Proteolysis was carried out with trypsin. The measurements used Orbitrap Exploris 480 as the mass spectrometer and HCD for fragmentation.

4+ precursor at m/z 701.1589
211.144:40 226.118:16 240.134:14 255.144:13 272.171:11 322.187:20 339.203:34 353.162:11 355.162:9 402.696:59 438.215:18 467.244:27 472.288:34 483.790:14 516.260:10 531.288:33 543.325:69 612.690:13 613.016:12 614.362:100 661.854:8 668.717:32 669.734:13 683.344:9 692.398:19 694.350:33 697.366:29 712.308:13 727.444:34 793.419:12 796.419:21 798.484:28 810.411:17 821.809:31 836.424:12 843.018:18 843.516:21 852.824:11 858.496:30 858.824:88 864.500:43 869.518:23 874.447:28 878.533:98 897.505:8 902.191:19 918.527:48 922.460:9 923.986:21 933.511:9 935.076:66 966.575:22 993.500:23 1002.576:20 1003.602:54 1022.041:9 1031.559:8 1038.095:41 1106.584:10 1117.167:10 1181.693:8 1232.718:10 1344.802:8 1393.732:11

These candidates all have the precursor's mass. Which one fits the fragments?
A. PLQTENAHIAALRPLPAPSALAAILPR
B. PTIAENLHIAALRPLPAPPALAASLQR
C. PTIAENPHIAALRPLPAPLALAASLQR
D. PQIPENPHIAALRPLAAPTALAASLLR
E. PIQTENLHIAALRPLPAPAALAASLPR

Choose E, PIQTENLHIAALRPLPAPAALAASLPR. Count the b and y ions that match: 10 for A, 1 for B, 1 for C, 4 for D and 29 for E.

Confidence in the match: confident, 99%
Peak assignments:
272.171,y2
472.288,y4
543.325,y5
614.362,y6
727.444,y7
798.484,y8
869.518,y9
966.575,y10
483.790,y10^2
1344.802,y14
843.018,y17^2
878.533,y18^2
935.076,y19^2
1003.602,y20^2
1117.167,y22^2
1181.693,y23^2
821.809,y24^3
864.500,y25^3
902.191,y26^3
211.144,b2
339.203,b3
796.419,b7
467.244,b8^2
918.527,b17^2
612.690,b17^3
1002.576,b19^2
668.717,b19^3
1038.095,b20^2
692.398,b20^3
255.144,y2-NH3
240.134,internal APA
322.187,internal HIA
843.516,y17^2 13C